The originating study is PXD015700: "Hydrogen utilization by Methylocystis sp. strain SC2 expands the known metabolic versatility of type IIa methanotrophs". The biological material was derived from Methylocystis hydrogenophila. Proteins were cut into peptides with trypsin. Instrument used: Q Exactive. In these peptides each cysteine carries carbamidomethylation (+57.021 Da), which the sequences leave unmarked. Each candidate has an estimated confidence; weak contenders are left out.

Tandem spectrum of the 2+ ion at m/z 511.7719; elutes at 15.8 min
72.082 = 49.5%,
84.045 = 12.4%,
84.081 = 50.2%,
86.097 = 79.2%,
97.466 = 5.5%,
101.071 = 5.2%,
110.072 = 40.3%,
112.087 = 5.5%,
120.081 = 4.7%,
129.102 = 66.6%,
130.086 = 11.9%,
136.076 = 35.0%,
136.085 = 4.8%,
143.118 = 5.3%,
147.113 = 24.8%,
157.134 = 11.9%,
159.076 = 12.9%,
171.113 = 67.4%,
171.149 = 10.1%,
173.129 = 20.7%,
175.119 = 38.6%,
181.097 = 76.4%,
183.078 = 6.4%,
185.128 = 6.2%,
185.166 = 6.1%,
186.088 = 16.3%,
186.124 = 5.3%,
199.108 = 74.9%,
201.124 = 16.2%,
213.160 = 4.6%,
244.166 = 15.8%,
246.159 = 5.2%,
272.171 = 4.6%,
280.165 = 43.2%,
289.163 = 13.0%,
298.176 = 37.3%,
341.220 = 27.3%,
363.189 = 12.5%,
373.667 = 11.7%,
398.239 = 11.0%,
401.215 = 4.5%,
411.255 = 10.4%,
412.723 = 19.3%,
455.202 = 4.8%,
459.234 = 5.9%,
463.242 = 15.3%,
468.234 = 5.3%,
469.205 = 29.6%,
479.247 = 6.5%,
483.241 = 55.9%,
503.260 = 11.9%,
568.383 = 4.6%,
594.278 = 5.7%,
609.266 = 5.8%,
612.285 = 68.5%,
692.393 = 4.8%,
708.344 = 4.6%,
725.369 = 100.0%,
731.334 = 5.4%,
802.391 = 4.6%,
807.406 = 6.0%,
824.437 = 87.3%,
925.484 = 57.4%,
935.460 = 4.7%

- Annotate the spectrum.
  y1 175.119, y2 289.163, y4 483.241, y5 612.285, y6 725.369, y6^2 363.189, y7 824.437, y7^2 412.723, y8 925.484, y8^2 463.242, b2 199.108, b3 298.176, y5-H2O 594.278, y6-NH3 708.344, y7-NH3 807.406, b2-H2O 181.097, b3-H2O 280.165, a2 171.113, precursor-NH3^2 503.260, int TV-CO 173.129, int VL-CO 185.166, int TV 201.124, int VL 213.160, immonium V 72.082, immonium E-H2O 84.045, immonium L/I 86.097, immonium H 110.072, immonium R-NH3 112.087

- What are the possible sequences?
  PTVLEGHNR, probability 0.99

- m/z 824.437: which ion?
  Ion y7 is the peak at m/z 824.437: the last 7 residues (VLEGHNR), charge 1+.

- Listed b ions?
  b2 and b3.

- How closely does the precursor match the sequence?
  Taking 511.7725 as the calculated m/z, the error equals -1.2 ppm.